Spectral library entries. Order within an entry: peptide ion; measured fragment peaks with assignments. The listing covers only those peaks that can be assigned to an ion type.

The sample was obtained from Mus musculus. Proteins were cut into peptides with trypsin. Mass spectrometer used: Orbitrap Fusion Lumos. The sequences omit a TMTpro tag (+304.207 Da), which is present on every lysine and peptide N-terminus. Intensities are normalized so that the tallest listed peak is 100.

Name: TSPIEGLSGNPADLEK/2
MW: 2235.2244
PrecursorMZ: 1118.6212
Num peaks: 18
305.21 44 cleaved tag
406.26 70 b1
451.32 100 y1
493.29 83 b2
580.36 32 y2
675.43 24 y3-H2O
693.45 80 y3
703.43 64 b4
804.48 21 a5
808.47 40 y4
832.47 59 b5
889.49 37 b6
974.58 23 a7
976.56 88 y6
1002.58 31 b7
1147.63 33 y8
1260.67 50 b10
1543.80 28 b13
Conf.: very high, 99%

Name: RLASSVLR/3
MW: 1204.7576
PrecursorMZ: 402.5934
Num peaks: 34
112.09 14 imm R-NH3
158.09 23 y1-NH3
175.12 100 y1
185.13 2 internal LA
185.16 3 internal VL-CO
187.11 2 internal SV
213.16 2 internal VL
256.13 7 internal SSV-H2O
271.18 23 y2-NH3
274.14 4 internal SSV
288.20 13 y2
305.21 13 cleaved tag
323.22 4 b3 2+
345.18 2 internal ASSV
370.24 4 y3-NH3
387.22 2 internal SSVL
387.27 9 y3
456.29 2 y4-H2O
461.31 18 b1
474.30 21 y4
543.32 4 y5-H2O
557.37 25 b2-NH3
561.33 49 y5
614.36 5 y6-H2O
628.41 7 b3-NH3
632.37 52 y6
715.44 4 b4-NH3
727.44 4 y7-H2O
745.45 56 y7
791.51 23 a5
801.49 8 b5-H2O
819.50 40 b5
890.57 42 a6
918.57 16 b6
Conf.: very high, 99%

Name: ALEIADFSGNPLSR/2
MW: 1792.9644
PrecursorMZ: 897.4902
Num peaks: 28
120.08 8 imm F
158.09 4 y1-NH3
175.12 24 y1
183.15 3 internal PL-CO
211.14 6 internal PL
245.12 4 y2-NH3
292.13 5 internal FSG
305.21 17 cleaved tag
348.26 13 a1
376.25 34 b1
455.26 12 y4-NH3
472.29 17 y4
489.33 19 b2
569.30 9 y5-NH3
618.38 30 b3
643.35 6 y6
730.38 7 y7
731.46 9 b4
802.50 7 b5
877.45 100 y8
917.52 27 b6
992.47 12 y9
1063.51 21 y10
1176.59 31 y11
1305.64 21 y12
1322.68 10 b10
1418.72 17 y13
1602.81 5 b13-NH3
Conf.: very high, 99%

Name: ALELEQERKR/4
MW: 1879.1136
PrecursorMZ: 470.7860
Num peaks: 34
112.09 6 imm R-NH3
157.11 4 y1-H2O
175.12 38 y1
215.14 9 internal LE-CO
243.13 10 internal LE
258.11 3 internal EQ
304.21 6 y2 2+
305.21 19 cleaved tag
348.26 14 a1
376.25 100 b1
461.34 7 a2
489.34 74 b2
566.33 6 y6-H2O 2+
590.38 12 a3
618.38 91 b3
687.39 7 y8-H2O 2+
703.47 3 a4
731.46 18 b4
746.49 4 y3-NH3
763.52 28 y3
860.50 12 b5
875.54 9 y4-NH3
892.56 3 y4
1002.61 4 y5-H2O
1020.62 36 y5
1132.64 42 y6-NH3
1149.66 5 y6
1245.72 29 y7-NH3
1262.75 70 y7
1273.71 4 b8
1374.77 24 y8-NH3
1391.79 34 y8
1487.84 24 y9-NH3
1504.87 49 y9
Conf.: very high, 99%

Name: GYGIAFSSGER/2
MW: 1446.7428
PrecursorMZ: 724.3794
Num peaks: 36
112.09 18 imm R-NH3
120.08 22 imm F
136.08 10 imm Y
157.11 7 y1-H2O
158.09 19 y1-NH3
175.12 100 y1
256.09 5 internal SGE-H2O
274.10 7 internal SGE
287.13 11 y2-NH3
304.16 6 y2
305.21 23 cleaved tag
334.24 5 a1
344.16 19 y3-NH3
361.18 12 y3
362.24 35 b1
431.19 20 y4-NH3
448.21 21 y4
497.30 17 a2
518.22 13 y5-NH3
525.30 23 b2
535.25 18 y5
582.32 46 b3
665.29 9 y6-NH3
667.41 20 a4
682.32 20 y6
695.40 58 b4
736.32 6 y7-NH3
753.35 31 y7
766.44 81 b5
866.43 11 y8
885.52 7 a6
913.51 19 b6
923.45 38 y9
982.52 8 b7-H2O
1000.54 11 b7
1086.52 32 y10
Conf.: very high, 99%